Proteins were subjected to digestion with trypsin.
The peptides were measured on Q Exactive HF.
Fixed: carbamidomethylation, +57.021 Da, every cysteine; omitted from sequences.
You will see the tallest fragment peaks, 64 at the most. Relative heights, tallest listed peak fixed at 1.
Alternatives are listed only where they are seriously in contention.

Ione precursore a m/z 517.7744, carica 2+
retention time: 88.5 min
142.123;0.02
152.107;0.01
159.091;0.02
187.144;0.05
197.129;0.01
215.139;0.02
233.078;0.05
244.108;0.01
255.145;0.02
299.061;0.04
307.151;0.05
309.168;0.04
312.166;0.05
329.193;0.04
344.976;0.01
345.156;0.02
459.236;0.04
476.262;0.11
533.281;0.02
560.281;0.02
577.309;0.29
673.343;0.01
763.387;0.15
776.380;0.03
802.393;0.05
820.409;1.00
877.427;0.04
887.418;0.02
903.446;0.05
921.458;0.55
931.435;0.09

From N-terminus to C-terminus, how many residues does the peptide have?
The peptide is 9 residues long.

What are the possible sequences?
LTGWTFGPR
Conf.: high, 99%

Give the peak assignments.
ion	m/z
y_3	329.193
y_4	476.262
y_5	577.309
y_7	820.409
y_8	921.458
b_2	215.139
y_2-NH3	255.145
y_3-NH3	312.166
y_4-NH3	459.236
y_5-NH3	560.281
y_7-H2O	802.393
y_8-H2O	903.446
b_2-H2O	197.129
a_2	187.144
internal-GW	244.108
internal-TGW	345.156
immonium W	159.091